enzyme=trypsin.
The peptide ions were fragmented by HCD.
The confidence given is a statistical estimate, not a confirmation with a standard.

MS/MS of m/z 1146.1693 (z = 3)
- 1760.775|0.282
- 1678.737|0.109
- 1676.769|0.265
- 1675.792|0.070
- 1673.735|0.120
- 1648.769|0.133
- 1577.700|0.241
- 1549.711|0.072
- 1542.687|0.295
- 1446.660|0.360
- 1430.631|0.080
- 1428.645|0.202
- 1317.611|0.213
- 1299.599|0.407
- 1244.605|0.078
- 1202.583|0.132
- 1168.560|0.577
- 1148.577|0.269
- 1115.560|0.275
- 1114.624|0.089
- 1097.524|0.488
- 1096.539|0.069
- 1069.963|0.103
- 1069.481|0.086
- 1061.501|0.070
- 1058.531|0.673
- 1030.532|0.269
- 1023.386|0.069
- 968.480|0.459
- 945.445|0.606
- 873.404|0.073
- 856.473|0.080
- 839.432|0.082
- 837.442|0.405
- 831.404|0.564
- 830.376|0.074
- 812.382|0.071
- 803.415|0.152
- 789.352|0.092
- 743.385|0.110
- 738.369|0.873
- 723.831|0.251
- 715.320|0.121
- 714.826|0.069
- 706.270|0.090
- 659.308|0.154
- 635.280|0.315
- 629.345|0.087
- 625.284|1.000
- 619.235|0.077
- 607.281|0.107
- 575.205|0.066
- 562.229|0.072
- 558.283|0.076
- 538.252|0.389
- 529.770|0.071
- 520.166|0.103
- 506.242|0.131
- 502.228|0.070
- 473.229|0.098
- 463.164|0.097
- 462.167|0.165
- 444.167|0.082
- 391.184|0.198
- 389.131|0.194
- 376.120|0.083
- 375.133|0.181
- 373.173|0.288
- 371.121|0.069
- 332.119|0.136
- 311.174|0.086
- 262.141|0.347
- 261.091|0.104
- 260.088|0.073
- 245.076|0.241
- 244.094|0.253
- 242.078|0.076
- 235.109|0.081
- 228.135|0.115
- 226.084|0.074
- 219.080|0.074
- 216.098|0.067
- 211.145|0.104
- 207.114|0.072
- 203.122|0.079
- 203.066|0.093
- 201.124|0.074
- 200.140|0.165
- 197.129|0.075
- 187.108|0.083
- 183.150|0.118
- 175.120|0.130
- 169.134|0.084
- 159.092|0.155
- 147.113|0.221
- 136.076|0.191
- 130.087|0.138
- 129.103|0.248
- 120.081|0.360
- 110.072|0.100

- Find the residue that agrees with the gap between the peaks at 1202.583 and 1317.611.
  The two peaks differ by 115.028; this matches aspartate (D), residue mass 115.027.

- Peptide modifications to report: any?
  No reportable modification.

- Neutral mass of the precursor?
  Computed: 3435.486 Da. Method: (m/z − 1.00728) × 3.

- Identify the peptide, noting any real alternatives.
  SDFREPVNIGSDEMVSMNEMAEMVLSFEDK
Reliability: 99%
Close rivals: nothing close

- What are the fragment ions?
  120.081 = Imm-F; 129.103 = y1-H2O; 130.087 = y1-NH3; 147.113 = y1; 169.134 = internal-PV-CO; 187.108 = internal-VS; 197.129 = internal-PV; 200.140 = internal-NI-CO; 201.124 = internal-LS; 203.066 = b2; 207.114 = internal-SF-CO; 216.098 = internal-NE-CO; 219.080 = internal-SM; 226.084 = internal-NE-H2O; 228.135 = internal-NI; 235.109 = internal-SF; 242.078 = internal-GSD-H2O; 244.094 = internal-NE; 245.076 = internal-DE; 260.088 = internal-GSD; 261.091 = internal-EM; 262.141 = y2; 311.174 = internal-PVN; 373.173 = y3-H2O; 375.133 = internal-MNE; 376.120 = internal-DEM; 389.131 = internal-GSDE; 391.184 = y3; 462.167 = internal-SMNE; 473.229 = b8 2+; 506.242 = b4; 529.770 = b9 2+; 538.252 = y4; 558.283 = b10 2+; 607.281 = y5-H2O; 625.284 = y5; 635.280 = b5; 659.308 = b12 2+; 714.826 = y12 2+; 715.320 = b13-NH3 2+; 723.831 = b13 2+; 738.369 = y6; 789.352 = b14 2+; 830.376 = b15-NH3 2+; 831.404 = b7; 837.442 = y7; 873.404 = b16-H2O 2+; 945.445 = b8; 968.480 = y8; 1030.532 = a9; 1058.531 = b9; 1097.524 = y9; 1115.560 = b10; 1168.560 = y10; 1202.583 = b11; 1299.599 = y11; 1317.611 = b12; 1428.645 = y12; 1446.660 = b13; 1542.687 = y13; 1549.711 = a14; 1577.700 = b14; 1648.769 = a15; 1673.735 = y14; 1676.769 = b15; 1760.775 = y15

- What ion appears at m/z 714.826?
  The signal at m/z 714.826 corresponds to y12 2+, namely the last 12 residues (EMAEMVLSFEDK), charge 2+.

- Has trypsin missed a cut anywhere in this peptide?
  Cleavage was missed after R4, for a total of 1.